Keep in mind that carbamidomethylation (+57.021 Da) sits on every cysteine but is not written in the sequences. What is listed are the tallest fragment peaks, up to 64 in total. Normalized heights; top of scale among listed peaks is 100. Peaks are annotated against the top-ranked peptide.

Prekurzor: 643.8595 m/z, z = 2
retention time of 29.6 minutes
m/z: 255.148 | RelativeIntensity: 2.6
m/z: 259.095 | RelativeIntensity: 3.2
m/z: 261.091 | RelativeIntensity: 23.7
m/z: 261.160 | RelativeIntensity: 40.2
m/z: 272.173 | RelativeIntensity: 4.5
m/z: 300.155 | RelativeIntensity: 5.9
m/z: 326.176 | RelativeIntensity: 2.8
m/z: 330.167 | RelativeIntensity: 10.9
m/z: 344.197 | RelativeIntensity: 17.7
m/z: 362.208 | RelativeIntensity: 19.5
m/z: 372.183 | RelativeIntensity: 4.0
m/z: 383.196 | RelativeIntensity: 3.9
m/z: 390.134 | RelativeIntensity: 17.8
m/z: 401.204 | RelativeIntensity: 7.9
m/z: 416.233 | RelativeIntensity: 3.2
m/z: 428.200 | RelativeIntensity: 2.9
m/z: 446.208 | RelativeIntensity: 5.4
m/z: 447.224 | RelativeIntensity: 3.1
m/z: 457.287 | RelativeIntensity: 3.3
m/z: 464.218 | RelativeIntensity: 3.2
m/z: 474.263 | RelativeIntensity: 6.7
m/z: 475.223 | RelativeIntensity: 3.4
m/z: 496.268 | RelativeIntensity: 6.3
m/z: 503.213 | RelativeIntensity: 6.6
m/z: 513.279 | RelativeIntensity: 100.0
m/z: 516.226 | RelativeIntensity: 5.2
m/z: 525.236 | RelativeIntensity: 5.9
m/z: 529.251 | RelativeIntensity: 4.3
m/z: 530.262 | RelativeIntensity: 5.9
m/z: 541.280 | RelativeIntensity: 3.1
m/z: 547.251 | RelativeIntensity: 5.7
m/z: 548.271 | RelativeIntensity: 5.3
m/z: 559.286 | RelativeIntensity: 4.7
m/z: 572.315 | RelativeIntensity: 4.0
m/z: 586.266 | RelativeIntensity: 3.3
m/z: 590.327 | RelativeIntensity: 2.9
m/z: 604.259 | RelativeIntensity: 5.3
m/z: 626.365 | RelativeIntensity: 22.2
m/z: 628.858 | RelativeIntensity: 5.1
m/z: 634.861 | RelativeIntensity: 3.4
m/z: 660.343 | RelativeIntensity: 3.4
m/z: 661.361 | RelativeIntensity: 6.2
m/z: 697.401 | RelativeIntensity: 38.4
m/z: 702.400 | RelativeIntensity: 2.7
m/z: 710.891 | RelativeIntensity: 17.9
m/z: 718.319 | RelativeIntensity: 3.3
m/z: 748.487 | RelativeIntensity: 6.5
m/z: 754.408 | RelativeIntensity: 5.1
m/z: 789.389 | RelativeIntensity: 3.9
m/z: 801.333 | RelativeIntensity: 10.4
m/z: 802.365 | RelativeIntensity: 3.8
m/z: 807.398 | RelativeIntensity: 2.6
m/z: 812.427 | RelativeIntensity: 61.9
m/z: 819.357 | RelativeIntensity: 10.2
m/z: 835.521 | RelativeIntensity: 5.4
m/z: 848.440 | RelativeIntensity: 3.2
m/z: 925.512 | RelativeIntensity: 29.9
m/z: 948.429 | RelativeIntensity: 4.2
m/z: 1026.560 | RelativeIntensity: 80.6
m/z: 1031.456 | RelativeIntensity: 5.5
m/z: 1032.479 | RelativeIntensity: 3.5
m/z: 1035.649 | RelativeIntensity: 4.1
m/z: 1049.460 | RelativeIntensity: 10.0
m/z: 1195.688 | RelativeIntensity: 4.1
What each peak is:
mz,ion
272.17,y2 +PR
513.28,y5 +PGS
626.37,y6 +L
697.40,y7 +A
812.43,y8 +D
925.51,y9 +L
1026.56,y10 +T
261.16,b2 +FI
362.21,b3 +T
661.36,b6 +LDA
255.15,y2-NH3
344.20,b3-H2O
572.32,b5-H2O
634.86,precursor-H2O++
300.16,internal LDA
330.17,internal TLD
401.20,internal TLDA
What it could be: {"FITLDALPGSPR": "99%"}
Modified residues: none | Calculated mass: 1285.7030 Da | Mass error: +1.1 ppm | Intensity explained: 63% | Protein: Non-ribosomal peptide synthase MxcG (MXAN_3643, Q1D693) | Protein positions: 828-839 | Species: Myxococcus xanthus | Observed mass: 1285.704 Da | Stretches of unproven order: F1-I2, P8-S10, P11-R12

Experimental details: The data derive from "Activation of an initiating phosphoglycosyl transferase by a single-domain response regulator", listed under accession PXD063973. Source organism: Myxococcus xanthus DK 1622. Conditions of this sample: strain: DK1622 background; material: cells. Peptides were generated by digestion with trypsin. How were the spectra acquired? On Orbitrap Exploris 480, using HCD.